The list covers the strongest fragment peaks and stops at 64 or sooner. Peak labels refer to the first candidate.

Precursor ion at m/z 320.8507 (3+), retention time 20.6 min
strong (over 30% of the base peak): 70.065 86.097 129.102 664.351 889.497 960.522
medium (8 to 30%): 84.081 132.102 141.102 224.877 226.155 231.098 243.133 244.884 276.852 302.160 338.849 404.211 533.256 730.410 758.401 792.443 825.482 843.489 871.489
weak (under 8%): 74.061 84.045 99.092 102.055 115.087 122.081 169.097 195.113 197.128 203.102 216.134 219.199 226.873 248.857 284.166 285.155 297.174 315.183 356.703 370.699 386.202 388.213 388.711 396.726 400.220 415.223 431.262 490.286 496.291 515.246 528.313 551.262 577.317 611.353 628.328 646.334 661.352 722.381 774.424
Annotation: y1+ (132.102), y4+ (490.286), y5+ (577.317), y6+ (664.351), y7+ (792.443), y7++ (396.726), y8+ (889.497), b2+ (169.097), b8++ (415.223), y2-H2O+ (243.133), y6-H2O+ (646.334), y7-NH3++ (388.213), y8-H2O+ (871.489), a2+ (141.102), PKSS internal (400.220), SSKT internal (404.211), KSSK internal (431.262), PKSSK internal (528.313), imm. P (70.065), imm. T (74.061), imm. E-H2O (84.045), imm. K-NH3 (84.081), imm. L/I (86.097), imm. E (102.055)
Likeliest peptide: APKSSKTEL
Est. probability: 99%
Close rivals: nothing close
Formula: C41H73N11O15
Calculated mass: 959.5288 Da
Precursor mass error: +1.6 ppm
Intensity explained: 47%
Bond coverage: 6 of 8
Source protein: Protein mono-ADP-ribosyltransferase PARP8 (PARP8, Q8N3A8)
Residues: 436-444
Order not shown by the fragments: K6-E8

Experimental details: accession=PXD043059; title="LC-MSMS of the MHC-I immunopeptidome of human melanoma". Taxon: Homo sapiens. Experimental condition: extract: MHC class I immunoprecipitated peptides. No protease was added before measurement. Instrument | orbitrap.